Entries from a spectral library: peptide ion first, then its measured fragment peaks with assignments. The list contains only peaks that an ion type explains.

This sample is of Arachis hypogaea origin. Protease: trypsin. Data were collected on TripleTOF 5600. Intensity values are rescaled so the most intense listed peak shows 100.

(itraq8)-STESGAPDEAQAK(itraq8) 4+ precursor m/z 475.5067
305.210	33	tag ion
342.130	82	internal-PDE
392.244	31	b1
413.166	28	internal-APDE
451.316	100	y1
493.297	24	b2
522.358	95	y2
622.330	31	b3
632.403	14	y3-H2O
633.392	18	y3-NH3
650.401	15	y3
721.458	16	y4
748.381	19	b5-H2O
766.396	46	b5
837.416	38	b6
ID confidence: high

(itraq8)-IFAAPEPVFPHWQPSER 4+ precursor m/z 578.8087
110.070	21	H immonium
159.090	17	W immonium
324.154	20	internal-PEP
418.297	100	b1
488.244	54	y4
565.357	70	b2
636.411	64	b3
707.442	24	b4
802.399	46	y6
1036.513	71	y8
1379.675	31	y11
ID confidence: high